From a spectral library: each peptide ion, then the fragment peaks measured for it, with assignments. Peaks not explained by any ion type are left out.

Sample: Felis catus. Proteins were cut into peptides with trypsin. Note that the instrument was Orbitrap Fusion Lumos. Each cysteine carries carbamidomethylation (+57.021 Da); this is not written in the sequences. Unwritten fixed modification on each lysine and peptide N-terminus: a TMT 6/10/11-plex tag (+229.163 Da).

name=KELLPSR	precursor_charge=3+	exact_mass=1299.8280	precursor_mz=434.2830
# M/Z|Intensity|Annotation
112.087|0.109|R-NH3 immonium
158.092|0.135|y1-NH3
175.118|0.617|y1
230.170|0.757|intact tag
245.124|0.084|y2-NH3
294.217|0.102|b1^2
342.176|0.300|y3-NH3
358.738|0.832|b2^2
359.203|0.249|y3
415.280|1.000|b3^2
428.279|0.207|precursor-H2O^3
471.822|0.926|b4^2
472.286|0.129|y4
554.854|0.061|b6-H2O^2
563.859|0.174|b6^2
585.370|0.248|y5
714.411|0.198|y6
716.465|0.068|b2
829.553|0.078|b3
Estimated confidence: almost certain

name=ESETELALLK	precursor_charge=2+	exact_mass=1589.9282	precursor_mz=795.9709
# M/Z|Intensity|Annotation
230.169|1.000|intact tag
331.217|0.161|a1
359.212|0.177|b1
376.274|0.772|y1
489.359|0.284|y2
547.293|0.067|a3
575.285|0.139|b3
602.441|0.141|y3
673.480|0.153|y4
676.329|0.083|b4
777.377|0.064|a5
786.559|0.104|y5
786.962|0.150|precursor-H2O^2
805.376|0.442|b5
915.605|0.077|y6
918.459|0.298|b6
989.493|0.485|b7
1016.651|0.099|y7
1102.579|0.293|b8
1215.668|0.073|b9
1232.726|0.085|y9
Estimated confidence: almost certain

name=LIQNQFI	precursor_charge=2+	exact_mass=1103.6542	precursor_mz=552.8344
# M/Z|Intensity|Annotation
101.070|0.198|Q immonium
120.080|1.000|F immonium
132.102|0.072|y1
230.169|0.391|intact tag
279.169|0.144|y2
315.258|0.065|a1
343.253|0.416|b1
428.342|0.052|a2
456.337|0.848|b2
584.396|0.744|b3
670.443|0.103|a4
698.438|0.390|b4
798.501|0.180|a5
809.474|0.050|b5-NH3
826.497|0.396|b5
Estimated confidence: almost certain

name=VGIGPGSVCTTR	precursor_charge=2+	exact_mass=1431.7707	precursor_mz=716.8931
# M/Z|Intensity|Annotation
133.042|0.075|C(cam) immonium
158.092|0.112|y1-NH3
175.118|0.372|y1
230.169|1.000|intact tag
259.139|0.102|y2-NH3
301.242|0.328|a1
329.237|0.264|b1
386.258|0.413|b2
471.348|0.189|a3
499.342|0.382|b3
520.218|0.069|y4-NH3
556.364|0.251|b4
636.306|0.079|y5
707.887|0.244|precursor-H2O^2
710.437|0.080|b6
779.456|0.086|b7-H2O
797.468|0.188|b7
877.417|0.254|y8
896.533|0.221|b8
934.436|0.541|y9
1047.516|0.139|y10
1056.569|0.092|b9
1104.540|0.688|y11
Estimated confidence: almost certain